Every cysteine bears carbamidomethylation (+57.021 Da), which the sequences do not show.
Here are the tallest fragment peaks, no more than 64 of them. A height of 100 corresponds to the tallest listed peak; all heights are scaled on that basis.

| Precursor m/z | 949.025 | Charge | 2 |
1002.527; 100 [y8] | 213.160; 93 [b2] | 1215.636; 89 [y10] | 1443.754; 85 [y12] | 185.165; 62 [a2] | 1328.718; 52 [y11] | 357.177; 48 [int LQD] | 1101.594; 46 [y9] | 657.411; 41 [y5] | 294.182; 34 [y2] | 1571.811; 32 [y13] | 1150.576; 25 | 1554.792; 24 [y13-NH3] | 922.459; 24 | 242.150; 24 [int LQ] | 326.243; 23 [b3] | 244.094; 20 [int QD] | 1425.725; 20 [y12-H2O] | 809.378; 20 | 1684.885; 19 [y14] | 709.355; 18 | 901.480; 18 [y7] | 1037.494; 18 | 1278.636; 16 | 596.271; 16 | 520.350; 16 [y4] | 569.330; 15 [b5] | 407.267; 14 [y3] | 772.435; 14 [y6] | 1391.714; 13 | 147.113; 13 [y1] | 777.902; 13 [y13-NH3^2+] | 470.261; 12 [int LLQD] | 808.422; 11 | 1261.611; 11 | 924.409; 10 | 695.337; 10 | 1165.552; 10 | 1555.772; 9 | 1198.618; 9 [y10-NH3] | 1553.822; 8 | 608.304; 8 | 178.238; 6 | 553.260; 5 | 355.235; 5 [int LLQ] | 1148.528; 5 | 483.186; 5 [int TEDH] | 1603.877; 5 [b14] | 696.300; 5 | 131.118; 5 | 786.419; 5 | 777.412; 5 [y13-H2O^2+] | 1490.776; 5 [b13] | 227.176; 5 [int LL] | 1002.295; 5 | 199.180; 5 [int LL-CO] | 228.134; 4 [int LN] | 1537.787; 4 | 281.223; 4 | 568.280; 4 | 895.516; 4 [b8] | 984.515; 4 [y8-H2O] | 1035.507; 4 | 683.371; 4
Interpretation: VLLQDLNVTEDHLIFK, probability 99%
Modified residues: none | Molecular formula: C87H141N21O26 | Monoisotopic mass: 1896.0357 Da | Cleavages seen: 14 of 15 | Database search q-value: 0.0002 | Observed mass: 1896.035 Da | Order not shown by the fragments: V1-L2

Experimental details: Organisms in this study: Spodoptera frugiperda and Trichoplusia ni. Sample conditions: strain: High Five; material: cells; extract: tryptic peptides, high pH reversed-phase prefractionated; method: MaxQuant Andromeda peak list, HCD FTMS. Proteolysis was carried out with trypsin. Processing: isotope clusters collapsed and converted to charge 1; other peaks left as measured.